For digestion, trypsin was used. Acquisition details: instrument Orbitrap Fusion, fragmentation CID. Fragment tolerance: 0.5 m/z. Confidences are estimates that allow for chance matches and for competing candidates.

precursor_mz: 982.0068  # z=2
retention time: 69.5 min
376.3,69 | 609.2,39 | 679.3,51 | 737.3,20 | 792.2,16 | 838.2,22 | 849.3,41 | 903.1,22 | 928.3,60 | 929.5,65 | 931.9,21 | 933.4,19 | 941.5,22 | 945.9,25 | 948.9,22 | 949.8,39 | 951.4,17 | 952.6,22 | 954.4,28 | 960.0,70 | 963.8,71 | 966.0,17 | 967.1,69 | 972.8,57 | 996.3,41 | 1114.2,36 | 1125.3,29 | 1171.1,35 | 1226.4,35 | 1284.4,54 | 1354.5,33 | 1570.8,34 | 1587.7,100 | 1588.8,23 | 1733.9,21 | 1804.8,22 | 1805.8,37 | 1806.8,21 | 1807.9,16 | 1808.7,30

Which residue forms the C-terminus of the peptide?
Lysine, i.e. K.

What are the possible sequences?
(tmt)-YSEQTEFGITSDK(tmt), probability 99%

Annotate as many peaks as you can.
1587.7 is b12; 967.1 is b6; 376.3 is y1; 972.8 is parent-H2O^2+; 1284.4 is b9; 679.3 is y4; 996.3 is y7; 849.3 is y6; 609.2 is b3; 1114.2 is b7; 1226.4 is y9; 1171.1 is b8; 1570.8 is y12; 1354.5 is y10; 1125.3 is y8; 1588.8 is b12 M+1; 838.2 is b5; 737.3 is b4; 792.2 is y5

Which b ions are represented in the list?
b3, b4, b5, b6, b7, b8, b9 and b12.

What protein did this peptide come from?
Inhibitor of nuclear factor kappa-B kinase subunit beta (IKBKB, O14920), residues 497 to 509.

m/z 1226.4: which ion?
Ion y9 is the peak at m/z 1226.4: the last 9 residues (TEFGITSDK), charge 1+.

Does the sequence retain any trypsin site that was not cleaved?
No missed cleavages.